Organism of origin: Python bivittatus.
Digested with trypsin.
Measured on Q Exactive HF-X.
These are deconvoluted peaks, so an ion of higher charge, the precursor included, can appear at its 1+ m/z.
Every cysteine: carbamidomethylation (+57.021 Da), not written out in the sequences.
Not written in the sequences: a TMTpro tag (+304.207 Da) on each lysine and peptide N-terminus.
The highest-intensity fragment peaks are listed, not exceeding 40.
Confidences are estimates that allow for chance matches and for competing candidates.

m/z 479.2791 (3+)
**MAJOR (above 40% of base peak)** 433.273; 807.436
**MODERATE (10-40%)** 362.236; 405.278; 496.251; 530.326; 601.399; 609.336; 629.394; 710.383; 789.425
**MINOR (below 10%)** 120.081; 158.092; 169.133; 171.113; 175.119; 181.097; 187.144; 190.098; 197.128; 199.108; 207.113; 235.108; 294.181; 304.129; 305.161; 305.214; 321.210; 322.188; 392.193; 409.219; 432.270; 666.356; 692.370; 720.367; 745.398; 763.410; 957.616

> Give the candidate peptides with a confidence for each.
GAPVPTLSSFR
Reliability: 99%

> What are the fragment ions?
immonium F 120.081; y1-NH3 158.092; int. PV-CO 169.133; int. PT-CO 171.113; y1 175.119; int. PT-H2O 181.097; int. PV 197.128; int. PT 199.108; int. SF-CO 207.113; int. SF 235.108; int. PVP 294.181; tag ion 305.214; y2 322.188; b1 362.236; y3-NH3 392.193; a2 405.278; y3 409.219; b2 433.273; y4 496.251; b3 530.326; a4 601.399; y5 609.336; b4 629.394; y6-H2O 692.370; y6 710.383; y7-H2O 789.425; y7 807.436

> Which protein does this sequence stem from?
Desmin (DES, A0A9F2KTA2), residues 50 to 60.

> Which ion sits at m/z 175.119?
mz=175.119; ion=y1; description=the last residue (R), charge 1+

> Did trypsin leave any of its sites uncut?
Missed sites: 0.

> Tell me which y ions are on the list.
y1, y2, y3, y4, y5, y6 and y7.